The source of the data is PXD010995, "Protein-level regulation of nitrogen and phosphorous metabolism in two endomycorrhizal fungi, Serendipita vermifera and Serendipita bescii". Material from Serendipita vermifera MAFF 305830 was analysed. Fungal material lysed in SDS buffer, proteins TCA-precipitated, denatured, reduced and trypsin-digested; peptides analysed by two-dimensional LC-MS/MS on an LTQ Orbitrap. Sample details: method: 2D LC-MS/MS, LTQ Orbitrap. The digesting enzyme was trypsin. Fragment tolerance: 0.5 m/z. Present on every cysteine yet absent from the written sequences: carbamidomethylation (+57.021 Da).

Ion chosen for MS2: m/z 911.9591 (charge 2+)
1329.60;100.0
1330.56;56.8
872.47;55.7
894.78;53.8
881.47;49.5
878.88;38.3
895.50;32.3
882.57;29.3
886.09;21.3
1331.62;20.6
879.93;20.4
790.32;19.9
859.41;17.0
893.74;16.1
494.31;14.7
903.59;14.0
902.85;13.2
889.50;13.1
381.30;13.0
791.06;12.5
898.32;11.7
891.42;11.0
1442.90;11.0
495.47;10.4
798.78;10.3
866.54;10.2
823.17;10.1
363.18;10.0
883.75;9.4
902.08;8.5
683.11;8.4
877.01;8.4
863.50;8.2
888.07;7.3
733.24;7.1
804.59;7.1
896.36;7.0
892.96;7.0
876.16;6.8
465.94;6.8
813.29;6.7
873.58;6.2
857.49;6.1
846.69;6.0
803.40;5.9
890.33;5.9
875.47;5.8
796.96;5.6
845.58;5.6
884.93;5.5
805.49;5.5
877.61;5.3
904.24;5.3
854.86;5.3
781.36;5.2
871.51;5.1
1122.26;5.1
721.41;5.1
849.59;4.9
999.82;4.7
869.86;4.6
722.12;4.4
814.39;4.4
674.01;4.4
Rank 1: NEHLPLNVGQTTGGETR
Certainty: very likely, 90%
Modified residues: none
Molecular formula: C75H123N25O28
Bond coverage: 4 of 16
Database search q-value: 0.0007
From protein: Sphingolipid long chain base-responsive protein LSP1 (M408DRAFT_325395, A0A0C3BNX1)
Measured neutral mass: 1821.904 Da
Annotation:
1329.60;100.0 <y13>
1330.56;56.8 <y13 13C>
872.47;55.7 <?>
894.78;53.8 <?>
881.47;49.5 <?>
878.88;38.3 <?>
895.50;32.3 <?>
882.57;29.3 <?>
886.09;21.3 <?>
1331.62;20.6 <?>
879.93;20.4 <?>
790.32;19.9 <a7 or y15^2>
859.41;17.0 <?>
893.74;16.1 <?>
494.31;14.7 <b4>
903.59;14.0 <?>
902.85;13.2 <prec-H2O^2>
889.50;13.1 <y9-NH3 or a8>
381.30;13.0 <b3>
791.06;12.5 <?>
898.32;11.7 <?>
891.42;11.0 <?>
1442.90;11.0 <y14>
495.47;10.4 <?>
798.78;10.3 <?>
866.54;10.2 <?>
823.17;10.1 <?>
363.18;10.0 <b3-H2O>
883.75;9.4 <?>
902.08;8.5 <?>
683.11;8.4 <?>
877.01;8.4 <?>
863.50;8.2 <?>
888.07;7.3 <?>
733.24;7.1 <?>
804.59;7.1 <?>
896.36;7.0 <?>
892.96;7.0 <?>
876.16;6.8 <?>
465.94;6.8 <?>
813.29;6.7 <?>
873.58;6.2 <?>
857.49;6.1 <?>
846.69;6.0 <?>
803.40;5.9 <?>
890.33;5.9 <?>
875.47;5.8 <?>
796.96;5.6 <?>
845.58;5.6 <?>
884.93;5.5 <?>
805.49;5.5 <?>
877.61;5.3 <?>
904.24;5.3 <?>
854.86;5.3 <?>
781.36;5.2 <?>
871.51;5.1 <?>
1122.26;5.1 <?>
721.41;5.1 <y7>
849.59;4.9 <y8>
999.82;4.7 <?>
869.86;4.6 <?>
722.12;4.4 <y14^2>
814.39;4.4 <?>
674.01;4.4 <?>